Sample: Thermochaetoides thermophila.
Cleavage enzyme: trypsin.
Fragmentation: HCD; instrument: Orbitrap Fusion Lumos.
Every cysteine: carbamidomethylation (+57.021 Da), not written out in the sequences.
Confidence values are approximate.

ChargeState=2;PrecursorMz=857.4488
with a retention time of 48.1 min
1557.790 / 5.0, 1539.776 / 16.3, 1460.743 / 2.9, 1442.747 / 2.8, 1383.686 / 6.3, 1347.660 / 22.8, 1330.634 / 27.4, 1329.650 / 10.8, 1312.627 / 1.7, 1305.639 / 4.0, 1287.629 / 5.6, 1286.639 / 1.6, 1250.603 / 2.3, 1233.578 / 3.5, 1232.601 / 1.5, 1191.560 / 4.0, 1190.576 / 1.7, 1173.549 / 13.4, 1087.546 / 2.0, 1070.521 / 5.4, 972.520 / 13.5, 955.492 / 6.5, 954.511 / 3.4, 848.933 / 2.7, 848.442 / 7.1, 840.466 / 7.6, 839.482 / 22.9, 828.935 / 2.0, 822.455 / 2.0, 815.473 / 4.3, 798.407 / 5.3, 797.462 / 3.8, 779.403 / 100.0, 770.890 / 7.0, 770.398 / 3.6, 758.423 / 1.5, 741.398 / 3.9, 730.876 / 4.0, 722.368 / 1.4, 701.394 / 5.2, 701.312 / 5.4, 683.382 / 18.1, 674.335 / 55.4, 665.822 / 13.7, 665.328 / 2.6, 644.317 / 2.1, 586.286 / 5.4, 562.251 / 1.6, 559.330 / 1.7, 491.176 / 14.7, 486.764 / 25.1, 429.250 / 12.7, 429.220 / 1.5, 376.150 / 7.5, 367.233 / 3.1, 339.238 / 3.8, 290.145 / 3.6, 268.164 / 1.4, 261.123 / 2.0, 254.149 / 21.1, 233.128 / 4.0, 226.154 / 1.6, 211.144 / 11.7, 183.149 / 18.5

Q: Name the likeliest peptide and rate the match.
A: GVPLPYDDVAQLRDR
Reliability: secure

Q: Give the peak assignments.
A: 183.149 (PL-CO internal); 211.144 (PL internal); 226.154 (a3); 233.128 (PY-CO internal); 254.149 (b3); 261.123 (PY internal); 290.145 (y2); 339.238 (a4); 367.233 (b4); 376.150 (PYD internal); 429.220 (y3-NH3); 429.250 (y7²⁺); 486.764 (y8²⁺); 491.176 (PYDD internal); 559.330 (y4); 586.286 (PLPYD internal); 665.328 (y11-H2O²⁺); 665.822 (y11-NH3²⁺); 674.335 (y11²⁺); 701.312 (PLPYDD internal); 722.368 (y12-NH3²⁺); 730.876 (y12²⁺); 741.398 (y6-NH3); 758.423 (y6); 770.398 (b14²⁺); 770.890 (y13-NH3²⁺); 779.403 (y13²⁺); 828.935 (y14²⁺); 839.482 (y7-H2O); 840.466 (y7-NH3); 848.442 (p-H2O²⁺); 848.933 (p-NH3²⁺); 954.511 (y8-H2O); 955.492 (y8-NH3); 972.520 (y8); 1070.521 (y9-NH3); 1087.546 (y9); 1232.601 (y10-H2O); 1233.578 (y10-NH3); 1250.603 (y10); 1329.650 (y11-H2O); 1330.634 (y11-NH3); 1347.660 (y11); 1442.747 (y12-H2O); 1460.743 (y12); 1539.776 (b14); 1557.790 (y13)